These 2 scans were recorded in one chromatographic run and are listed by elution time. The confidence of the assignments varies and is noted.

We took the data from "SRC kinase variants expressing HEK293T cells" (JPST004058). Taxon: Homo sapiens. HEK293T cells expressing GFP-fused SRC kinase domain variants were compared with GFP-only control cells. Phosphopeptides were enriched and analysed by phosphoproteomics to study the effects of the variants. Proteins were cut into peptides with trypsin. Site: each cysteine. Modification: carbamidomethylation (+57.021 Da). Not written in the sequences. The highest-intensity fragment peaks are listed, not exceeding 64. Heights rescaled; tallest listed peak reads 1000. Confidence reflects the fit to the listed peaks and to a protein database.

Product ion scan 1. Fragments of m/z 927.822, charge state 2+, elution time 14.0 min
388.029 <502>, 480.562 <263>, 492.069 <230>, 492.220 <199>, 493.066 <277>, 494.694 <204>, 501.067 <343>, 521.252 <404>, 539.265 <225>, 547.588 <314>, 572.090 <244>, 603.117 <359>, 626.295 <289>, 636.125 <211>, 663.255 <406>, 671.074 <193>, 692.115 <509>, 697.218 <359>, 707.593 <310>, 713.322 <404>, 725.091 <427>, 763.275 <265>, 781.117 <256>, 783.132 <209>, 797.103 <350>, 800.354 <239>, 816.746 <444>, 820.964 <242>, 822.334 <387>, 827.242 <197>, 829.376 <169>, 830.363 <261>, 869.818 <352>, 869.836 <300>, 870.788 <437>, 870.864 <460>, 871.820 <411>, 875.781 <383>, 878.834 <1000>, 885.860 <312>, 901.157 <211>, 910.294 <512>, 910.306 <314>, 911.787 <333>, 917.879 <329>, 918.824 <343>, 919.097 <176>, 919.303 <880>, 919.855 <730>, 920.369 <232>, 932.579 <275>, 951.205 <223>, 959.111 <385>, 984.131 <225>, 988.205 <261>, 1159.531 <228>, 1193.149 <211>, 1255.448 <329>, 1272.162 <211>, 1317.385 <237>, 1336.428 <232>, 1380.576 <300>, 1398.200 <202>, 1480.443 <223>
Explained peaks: {"y5": 539.265, "y6 +S": 626.295, "y7 +S": 713.322, "y8 +S": 800.354, "y13": 1255.448, "y17²⁺": 870.788, "y5-H2O": 521.252, "prec-H3PO4²⁺": 878.834, "prec-H2O²⁺": 918.824, "prec-NH3²⁺": 919.303}
Sequence: NQGGY[Phospho]GGSSS[Phospho]SSSYGSGR [20%] / NQGGY[Phospho]GGSS[Phospho]SSSSYGSGR [20%] / NQGGYGGS[Phospho]SS[Phospho]SSSYGSGR [15%] / NQGGYGGS[Phospho]S[Phospho]SSSSYGSGR [15%]
Neutral mass: 1853.629 Da

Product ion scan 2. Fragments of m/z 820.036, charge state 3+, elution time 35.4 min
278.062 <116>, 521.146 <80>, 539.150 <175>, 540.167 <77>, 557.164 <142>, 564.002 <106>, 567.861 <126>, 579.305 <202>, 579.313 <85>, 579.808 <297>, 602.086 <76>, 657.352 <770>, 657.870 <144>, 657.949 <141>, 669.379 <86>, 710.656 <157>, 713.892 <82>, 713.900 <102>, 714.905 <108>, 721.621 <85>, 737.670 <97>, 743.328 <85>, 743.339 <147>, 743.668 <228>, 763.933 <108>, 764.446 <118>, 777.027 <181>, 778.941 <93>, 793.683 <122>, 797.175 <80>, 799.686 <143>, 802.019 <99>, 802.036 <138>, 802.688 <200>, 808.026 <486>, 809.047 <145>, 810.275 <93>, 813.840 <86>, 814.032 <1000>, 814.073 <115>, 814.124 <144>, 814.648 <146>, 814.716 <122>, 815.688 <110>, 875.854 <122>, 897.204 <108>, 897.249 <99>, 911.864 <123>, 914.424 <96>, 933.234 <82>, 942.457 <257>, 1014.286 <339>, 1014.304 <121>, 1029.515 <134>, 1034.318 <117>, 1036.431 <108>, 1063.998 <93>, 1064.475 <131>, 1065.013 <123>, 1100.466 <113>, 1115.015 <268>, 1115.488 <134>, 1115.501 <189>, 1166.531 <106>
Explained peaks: {"y9": 1029.515, "y10²⁺ +K": 579.313, "y12²⁺ +GV": 657.352, "y13²⁺ +L": 713.900, "y16²⁺ +Y[Phospho]DV": 942.457, "y18³⁺ +TY[Phospho]": 743.339, "b6": 933.234, "b4-H2O": 557.164, "b7-H2O": 1014.286, "prec-H2O³⁺": 814.032, "y18³⁺ isotope": 743.668}
Sequence: ETTY[Phospho]Y[Phospho]DVLGVKPNATQEELK [85%]
Formula: C102H162N24O42P2 | Organism: Homo sapiens | Neutral mass: 2457.086 Da